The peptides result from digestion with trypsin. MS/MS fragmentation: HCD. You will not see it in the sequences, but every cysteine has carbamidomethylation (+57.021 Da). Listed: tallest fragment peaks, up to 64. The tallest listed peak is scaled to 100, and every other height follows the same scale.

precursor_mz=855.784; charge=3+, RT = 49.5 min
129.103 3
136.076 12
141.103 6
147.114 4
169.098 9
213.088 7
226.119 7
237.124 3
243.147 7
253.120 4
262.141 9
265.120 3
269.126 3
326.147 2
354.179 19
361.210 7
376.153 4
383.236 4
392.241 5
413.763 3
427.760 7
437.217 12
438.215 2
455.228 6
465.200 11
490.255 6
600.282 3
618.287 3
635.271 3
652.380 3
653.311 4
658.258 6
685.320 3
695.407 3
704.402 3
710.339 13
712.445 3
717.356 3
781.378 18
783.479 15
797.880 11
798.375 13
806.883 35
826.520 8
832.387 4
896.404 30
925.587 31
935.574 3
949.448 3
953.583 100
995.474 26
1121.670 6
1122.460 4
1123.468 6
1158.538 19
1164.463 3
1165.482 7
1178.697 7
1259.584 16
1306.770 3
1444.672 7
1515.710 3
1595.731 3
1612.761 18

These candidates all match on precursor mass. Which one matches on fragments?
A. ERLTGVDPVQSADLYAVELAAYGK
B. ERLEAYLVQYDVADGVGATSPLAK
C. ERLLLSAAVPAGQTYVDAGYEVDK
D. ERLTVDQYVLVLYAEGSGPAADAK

The answer is C.

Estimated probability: 0.99
Peak identities: y1-18 = 129.103, imm. Y = 136.076, int PA-28 = 141.103, y1 = 147.114, int PA = 169.098, int PAG = 226.119, int TY-28 = 237.124, y2 = 262.141, int TY = 265.120, b2-17 = 269.126, int PAGQ = 354.179, y3 = 361.210, b7-18^2 = 383.236, b7^2 = 392.241, b8^2 = 427.760, int PAGQT = 455.228, y4 = 490.255, int PAGQTY = 618.287, y5 = 653.311, y12-18^2 = 685.320, b6-17 = 695.407, b14^2 = 704.402, y6 = 710.339, b6 = 712.445, y7 = 781.378, b7 = 783.479, y15-18^2 = 797.880, y15-17^2 = 798.375, y15^2 = 806.883, y8 = 896.404, a9 = 925.587, b9-18 = 935.574, b9 = 953.583, y9 = 995.474, b11 = 1121.670, y10 = 1158.538, b12 = 1178.697, y11 = 1259.584, b13 = 1306.770, y13 = 1444.672, y14 = 1515.710, y15-17 = 1595.731, y15 = 1612.761